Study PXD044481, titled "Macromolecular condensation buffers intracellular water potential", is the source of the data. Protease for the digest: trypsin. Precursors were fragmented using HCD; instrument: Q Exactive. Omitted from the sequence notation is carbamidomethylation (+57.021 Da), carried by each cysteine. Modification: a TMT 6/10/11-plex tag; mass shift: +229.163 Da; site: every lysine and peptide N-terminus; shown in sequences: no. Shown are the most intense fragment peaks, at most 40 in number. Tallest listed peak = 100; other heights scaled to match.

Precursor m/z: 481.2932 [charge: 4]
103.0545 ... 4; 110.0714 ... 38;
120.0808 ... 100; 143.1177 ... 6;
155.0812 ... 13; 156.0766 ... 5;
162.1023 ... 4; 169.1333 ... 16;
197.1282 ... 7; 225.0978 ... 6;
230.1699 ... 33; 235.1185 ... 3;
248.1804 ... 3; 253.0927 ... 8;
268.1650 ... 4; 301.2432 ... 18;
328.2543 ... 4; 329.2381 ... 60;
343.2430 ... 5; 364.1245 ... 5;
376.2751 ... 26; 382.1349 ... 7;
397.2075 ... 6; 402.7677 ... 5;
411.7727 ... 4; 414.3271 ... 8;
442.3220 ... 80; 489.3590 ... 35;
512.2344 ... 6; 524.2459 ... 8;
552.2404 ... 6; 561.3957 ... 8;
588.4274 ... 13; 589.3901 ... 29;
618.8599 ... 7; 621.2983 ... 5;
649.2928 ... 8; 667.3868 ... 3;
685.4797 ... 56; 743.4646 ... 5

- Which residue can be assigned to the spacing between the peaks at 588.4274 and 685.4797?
  With a residue mass of 97.0528, proline (P) matches the gap of 97.0523.

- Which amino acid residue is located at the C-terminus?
  Lysine, written K.

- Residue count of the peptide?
  Number of residues: 13.

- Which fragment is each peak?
  m/z 110.07: imm(H)
m/z 120.08: imm(F)
m/z 155.08: internal-PG
m/z 169.13: internal-PV-CO
m/z 197.13: internal-PV
m/z 225.10: internal-DH-CO
m/z 230.17: cleaved tag
m/z 235.12: internal-HP
m/z 253.09: internal-DH
m/z 268.17: internal-PGI
m/z 301.24: a1
m/z 329.24: b1
m/z 343.24: y4²⁺
m/z 364.12: internal-EDH-H2O
m/z 376.28: y1
m/z 382.13: internal-EDH
m/z 397.21: internal-PGIE
m/z 411.77: y5²⁺
m/z 414.33: a2
m/z 442.32: b2
m/z 489.36: y2
m/z 512.23: internal-PGIED
m/z 561.40: a3
m/z 588.43: y3
m/z 589.39: b3
m/z 618.86: y9²⁺
m/z 649.29: internal-PGIEDH
m/z 667.39: y10²⁺
m/z 685.48: y4
m/z 743.46: b5

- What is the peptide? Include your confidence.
  VLFPGIEDHPVLK - secure, 99%

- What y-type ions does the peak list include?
  y1, y2, y3, y4, y5, y9 and y10.

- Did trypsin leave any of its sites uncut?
  None present.